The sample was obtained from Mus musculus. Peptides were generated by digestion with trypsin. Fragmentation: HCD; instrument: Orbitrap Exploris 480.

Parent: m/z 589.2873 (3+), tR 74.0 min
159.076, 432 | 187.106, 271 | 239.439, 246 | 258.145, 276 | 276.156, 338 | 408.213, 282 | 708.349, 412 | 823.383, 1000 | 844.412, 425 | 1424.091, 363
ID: GTAEKELDVDADFVEK
Match probability: 0.90
Modifications: none
Molecular formula: C76H120N18O30
Calculated mass: 1764.8418 Da
Bond coverage: 5 of 15
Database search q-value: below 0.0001
From protein: Nuclear receptor-binding factor 2 (Nrbf2, Q8VCQ3)
Organism: Mus musculus
Fragment annotation:
* 159.076 = b_2+
* 258.145 = y_2-H2O+
* 276.156 = y_2+
* 708.349 = y_6+
* 823.383 = y_7+
* 844.412 = b_8+